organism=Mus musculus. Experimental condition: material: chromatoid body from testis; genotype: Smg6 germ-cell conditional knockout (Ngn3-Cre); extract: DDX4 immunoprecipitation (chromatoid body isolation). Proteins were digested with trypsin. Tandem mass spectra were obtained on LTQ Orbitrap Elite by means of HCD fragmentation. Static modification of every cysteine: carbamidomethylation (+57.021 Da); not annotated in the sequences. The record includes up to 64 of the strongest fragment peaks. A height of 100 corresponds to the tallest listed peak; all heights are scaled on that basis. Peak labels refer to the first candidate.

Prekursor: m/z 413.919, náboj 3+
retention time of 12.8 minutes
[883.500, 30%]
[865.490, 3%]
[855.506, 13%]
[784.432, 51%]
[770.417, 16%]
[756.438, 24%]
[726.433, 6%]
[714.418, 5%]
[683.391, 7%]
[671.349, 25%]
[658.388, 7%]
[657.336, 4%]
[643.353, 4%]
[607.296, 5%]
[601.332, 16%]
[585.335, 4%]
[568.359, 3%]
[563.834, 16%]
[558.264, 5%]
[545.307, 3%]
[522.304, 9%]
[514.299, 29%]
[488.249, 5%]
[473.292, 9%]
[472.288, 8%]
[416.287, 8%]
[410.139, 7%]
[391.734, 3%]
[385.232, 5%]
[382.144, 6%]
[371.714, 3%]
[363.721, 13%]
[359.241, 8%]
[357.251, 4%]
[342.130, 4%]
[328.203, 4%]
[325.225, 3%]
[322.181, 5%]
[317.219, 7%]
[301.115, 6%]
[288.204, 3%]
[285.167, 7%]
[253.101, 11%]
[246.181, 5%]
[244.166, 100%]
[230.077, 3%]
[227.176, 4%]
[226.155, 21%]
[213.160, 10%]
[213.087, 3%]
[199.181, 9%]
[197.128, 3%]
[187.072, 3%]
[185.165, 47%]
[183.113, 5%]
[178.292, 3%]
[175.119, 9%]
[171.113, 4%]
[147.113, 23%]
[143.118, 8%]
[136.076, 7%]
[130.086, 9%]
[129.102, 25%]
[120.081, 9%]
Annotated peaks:
147.11 → y1+
244.17 → y2+
357.25 → y3+
514.30 → y9++
563.83 → y10++
213.16 → b2+
585.34 → b5+
770.42 → b7+
883.50 → b8+
129.10 → y1-H2O+
130.09 → y1-NH3+
226.16 → y2-H2O+
865.49 → b8-H2O+
185.17 → a2+
855.51 → a8+
199.18 → int LI-CO
227.18 → int LI
Sequences that fit:
- IVTDRNALIPK (high)
Modified residues: none; Molecular formula: C55H98N16O16; Calculated monoisotopic mass: 1238.7347 Da; Share of listed intensity explained: 50%; Cleavages seen: 7 of 10; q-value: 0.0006; Protein: Tudor domain-containing protein 1 (Tdrd1, Q99MV1); Position in protein: 471-481; Organism: Mus musculus; Measured neutral mass: 1238.735 Da